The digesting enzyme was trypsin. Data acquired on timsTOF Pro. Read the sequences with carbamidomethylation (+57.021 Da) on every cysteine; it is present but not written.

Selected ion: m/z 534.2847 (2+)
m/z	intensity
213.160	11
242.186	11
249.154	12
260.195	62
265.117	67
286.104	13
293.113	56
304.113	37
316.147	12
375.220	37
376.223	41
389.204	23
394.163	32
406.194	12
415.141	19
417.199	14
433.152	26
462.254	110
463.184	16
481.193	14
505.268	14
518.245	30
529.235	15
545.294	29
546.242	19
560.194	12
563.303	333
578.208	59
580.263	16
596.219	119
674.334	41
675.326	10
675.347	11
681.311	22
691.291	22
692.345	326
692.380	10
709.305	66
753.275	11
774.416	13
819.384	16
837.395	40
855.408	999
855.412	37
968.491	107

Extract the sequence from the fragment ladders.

Precursor: m/z 534.2847; charge: 2+; neutral mass: 1066.555 Da.

Reading the y ions from the C-terminus, with water plus a proton (19.018) as the start:
y2 260.195: +241.177 = a gap (could be K + L/I, in either order)
y3 375.220: +115.025 = D
y4 462.254: +87.034 = S
y5 563.303: +101.049 = T
y6 692.345: +129.042 = E
y7 855.408: +163.063 = Y
y8 968.491: +113.083 = L/I
Beyond the last y ion, up to the whole peptide (MH+): 99.07 = V

b ladder as read from the N-terminus, with a proton (1.007) as the base:
b2 213.160: +212.153 = a gap (could be L/I + V, in either order)
b3 376.223: +163.063 = Y
b4 505.268: +129.045 = E

These singly charged ions give only part of the sequence: VLYETSD{241.177}. Any L could be I.

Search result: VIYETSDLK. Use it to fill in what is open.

LK weighs 241.179, for the gap of 241.177.
Calculated mass 1066.555 Da; observed 1066.555 Da.

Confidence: near certain
Fragment annotation: {"y2+": 260.195, "y3+": 375.220, "y4+": 462.254, "y5+": 563.303, "y6+": 692.345, "y7+": 855.408, "y8+": 968.491, "b2+": 213.160, "b3+": 376.223, "b4+": 505.268, "y2-H2O+": 242.186, "y5-H2O+": 545.294, "y6-H2O+": 674.334, "y7-H2O+": 837.395, "b6-H2O+": 675.326, "YE-CO internal": 265.117, "TSD-H2O internal": 286.104, "YE internal": 293.113, "TSD internal": 304.113, "SDL internal": 316.147, "YET internal": 394.163, "IYE internal": 406.194, "TSDL internal": 417.199, "ETSD internal": 433.152, "YETS internal": 481.193}